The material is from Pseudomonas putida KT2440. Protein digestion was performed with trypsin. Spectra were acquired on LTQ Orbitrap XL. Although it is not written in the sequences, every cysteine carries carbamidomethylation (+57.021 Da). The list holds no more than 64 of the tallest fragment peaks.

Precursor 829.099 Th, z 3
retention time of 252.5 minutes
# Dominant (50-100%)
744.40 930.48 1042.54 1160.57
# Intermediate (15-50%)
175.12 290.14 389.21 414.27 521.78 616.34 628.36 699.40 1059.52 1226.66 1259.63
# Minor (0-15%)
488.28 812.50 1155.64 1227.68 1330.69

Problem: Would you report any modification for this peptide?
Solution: None to report.

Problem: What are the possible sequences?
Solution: {"TGDKLLALDDLAVTEWQQVVDR": 0.99}

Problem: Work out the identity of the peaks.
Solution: [(175.12, "y(1)"), (290.14, "y(2)"), (389.21, "y(3)"), (488.28, "y(4)"), (521.78, "b(10)^2"), (616.34, "y(5)"), (628.36, "b(6)"), (699.40, "b(7)"), (744.40, "y(6)"), (812.50, "b(8)"), (930.48, "y(7)"), (1042.54, "b(10)"), (1059.52, "y(8)"), (1155.64, "b(11)"), (1160.57, "y(9)"), (1226.66, "b(12)"), (1259.63, "y(10)"), (1330.69, "y(11)")]

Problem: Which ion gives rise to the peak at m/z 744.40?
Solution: m/z: 744.40 | Ion: y(6) | Description: the last 6 residues (QQVVDR), charge 1+